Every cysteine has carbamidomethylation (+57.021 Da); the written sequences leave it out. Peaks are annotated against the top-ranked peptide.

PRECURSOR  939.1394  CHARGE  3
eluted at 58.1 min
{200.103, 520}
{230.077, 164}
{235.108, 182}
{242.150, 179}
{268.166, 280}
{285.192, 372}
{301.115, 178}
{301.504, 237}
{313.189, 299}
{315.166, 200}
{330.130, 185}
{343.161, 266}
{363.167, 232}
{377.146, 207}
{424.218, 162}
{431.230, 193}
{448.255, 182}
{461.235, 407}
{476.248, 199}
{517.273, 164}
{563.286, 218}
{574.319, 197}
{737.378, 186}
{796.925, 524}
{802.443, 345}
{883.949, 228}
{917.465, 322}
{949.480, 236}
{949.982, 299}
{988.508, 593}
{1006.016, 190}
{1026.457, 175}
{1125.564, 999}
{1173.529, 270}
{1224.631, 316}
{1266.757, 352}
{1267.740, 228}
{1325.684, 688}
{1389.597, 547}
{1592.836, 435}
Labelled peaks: y11 (1125.564), y13 (1325.684), y10 (988.508), y16^2+ (796.925), b3 (200.103), y16 (1592.836), a4 (285.192), y8 (802.443), y9 (917.465), y12 (1224.631), b4 (313.189), y19^2+ isotope (949.982), internal PAV (268.166), internal SSPA (343.161), y19^2+ (949.480), y18^2+ (883.949), y11^2+ (563.286), b5 (476.248), y20^2+ (1006.016), internal AEE (330.130), a5 (448.255), internal YA (235.108), internal GAL (242.150), y5 (517.273)
Possible peptides: {"AGALYAEELMSSPAVTVHADATIAEAAR": 0.99}
Calculated monoisotopic mass: 2814.3858 Da
Mass error: +3.7 ppm
Bond coverage: 14 of 27
Probably mixed in: FDGGISEFCEYLAQDK [z=2] - b4 (377.146), y4 (461.235), y5 (574.319), y6 (737.378), y8 (1026.457), y9 (1173.529), y11 (1389.597)

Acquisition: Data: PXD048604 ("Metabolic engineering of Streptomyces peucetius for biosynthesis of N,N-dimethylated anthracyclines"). Species of origin: Streptomyces peucetius subsp. caesius. Peptides were generated by digestion with trypsin. Fragment spectra were generated by HCD and measured on Q Exactive HF.